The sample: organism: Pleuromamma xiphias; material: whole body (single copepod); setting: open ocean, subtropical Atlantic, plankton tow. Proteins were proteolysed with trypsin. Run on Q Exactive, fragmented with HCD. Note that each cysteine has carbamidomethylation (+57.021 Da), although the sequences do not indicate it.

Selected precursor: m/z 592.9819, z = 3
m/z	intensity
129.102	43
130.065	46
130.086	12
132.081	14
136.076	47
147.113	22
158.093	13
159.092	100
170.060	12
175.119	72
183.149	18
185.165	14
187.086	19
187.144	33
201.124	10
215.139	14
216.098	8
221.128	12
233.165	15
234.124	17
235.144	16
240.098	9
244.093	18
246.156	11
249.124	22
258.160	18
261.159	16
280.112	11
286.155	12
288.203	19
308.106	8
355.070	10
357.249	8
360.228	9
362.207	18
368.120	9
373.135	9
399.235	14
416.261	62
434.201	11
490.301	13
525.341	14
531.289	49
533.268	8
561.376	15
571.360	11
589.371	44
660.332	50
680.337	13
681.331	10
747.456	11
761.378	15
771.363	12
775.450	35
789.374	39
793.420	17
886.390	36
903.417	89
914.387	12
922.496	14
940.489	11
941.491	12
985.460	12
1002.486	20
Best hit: KTFLVWVNEEDQLR (tentative) / KTFLVWVNEEDQIR (tentative)
Annotation, assuming the first:
159.092 → imm W
903.417 → y7
175.119 → y1
416.261 → y3
660.332 → y5
531.289 → y4
589.371 → b5
789.374 → y6
886.390 → y7-NH3
775.450 → b6
249.124 → int TF
1002.486 → y8
288.203 → y2
362.207 → int TFL
258.160 → int VW-CO
244.093 → int NE
261.159 → int FL
561.376 → a5
233.165 → int FL-CO
399.235 → y3-NH3
490.301 → b4
158.093 → y1-NH3
286.155 → int VW
221.128 → int TF-CO
985.460 → y8-NH3
771.363 → y6-H2O
747.456 → a6
571.360 → b5-H2O
360.228 → int FLV
373.135 → int NEE
216.098 → int NE-CO